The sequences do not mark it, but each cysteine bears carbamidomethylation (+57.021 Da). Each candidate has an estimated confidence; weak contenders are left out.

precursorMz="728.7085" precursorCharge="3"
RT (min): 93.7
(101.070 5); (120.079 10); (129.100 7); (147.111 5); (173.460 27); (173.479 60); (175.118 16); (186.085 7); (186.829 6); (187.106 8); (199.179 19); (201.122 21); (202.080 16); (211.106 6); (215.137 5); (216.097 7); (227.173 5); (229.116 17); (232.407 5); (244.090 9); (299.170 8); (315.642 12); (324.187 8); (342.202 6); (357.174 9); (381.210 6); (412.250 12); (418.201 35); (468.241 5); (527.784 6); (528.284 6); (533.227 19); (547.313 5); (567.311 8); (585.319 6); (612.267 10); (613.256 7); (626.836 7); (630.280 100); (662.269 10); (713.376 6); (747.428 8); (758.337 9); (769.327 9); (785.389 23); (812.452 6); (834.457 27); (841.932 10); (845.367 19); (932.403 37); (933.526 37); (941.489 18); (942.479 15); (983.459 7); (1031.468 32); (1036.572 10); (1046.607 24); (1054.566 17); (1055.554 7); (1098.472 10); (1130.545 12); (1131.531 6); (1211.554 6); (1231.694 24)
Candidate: EVLGSVLDQIVVSSQPN(deam)GADR (0.99)
Chemical formula: C92H154N26O35 | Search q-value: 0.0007 | Source protein: Collagen alpha-6(VI) chain (H4Q32_017381, A0ABQ8LZM1) | Protein positions: 2029-2049 | Neutral mass: 2183.104 Da | Order not fixed by the main ion series: E1-V2, G4-V6, L7-Q9, G18-D20
Matched peaks:
(101.070 5) <Imm-Q>; (120.079 10) <unknown>; (129.100 7) <unknown>; (147.111 5) <unknown>; (173.460 27) <unknown>; (173.479 60) <unknown>; (175.118 16) <y1>; (186.085 7) <unknown>; (186.829 6) <unknown>; (187.106 8) <internal SV>; (199.179 19) <unknown>; (201.122 21) <a2>; (202.080 16) <unknown>; (211.106 6) <b2-H2O>; (215.137 5) <unknown>; (216.097 7) <internal SQ>; (227.173 5) <unknown>; (229.116 17) <b2>; (232.407 5) <unknown>; (244.090 9) <internal DQ>; (299.170 8) <unknown>; (315.642 12) <y6²⁺>; (324.187 8) <b3-H2O>; (342.202 6) <b3>; (357.174 9) <internal LDQ>; (381.210 6) <b4-H2O>; (412.250 12) <unknown>; (418.201 35) <y4>; (468.241 5) <b5-H2O>; (527.784 6) <unknown>; (528.284 6) <unknown>; (533.227 19) <y5>; (547.313 5) <unknown>; (567.311 8) <b6-H2O>; (585.319 6) <b6>; (612.267 10) <y6-H2O>; (613.256 7) <y6-NH3>; (626.836 7) <unknown>; (630.280 100) <y6>; (662.269 10) <unknown>; (713.376 6) <unknown>; (747.428 8) <unknown>; (758.337 9) <y7>; (769.327 9) <unknown>; (785.389 23) <unknown>; (812.452 6) <unknown>; (834.457 27) <unknown>; (841.932 10) <unknown>; (845.367 19) <y8>; (932.403 37) <y9>; (933.526 37) <unknown>; (941.489 18) <b9>; (942.479 15) <unknown>; (983.459 7) <unknown>; (1031.468 32) <y10>; (1036.572 10) <unknown>; (1046.607 24) <unknown>; (1054.566 17) <b10>; (1055.554 7) <unknown>; (1098.472 10) <unknown>; (1130.545 12) <y11>; (1131.531 6) <unknown>; (1211.554 6) <unknown>; (1231.694 24) <unknown>

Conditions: Sample organism: Labeo rohita. Enzyme: trypsin. Data were collected with HCD fragmentation on Orbitrap Fusion.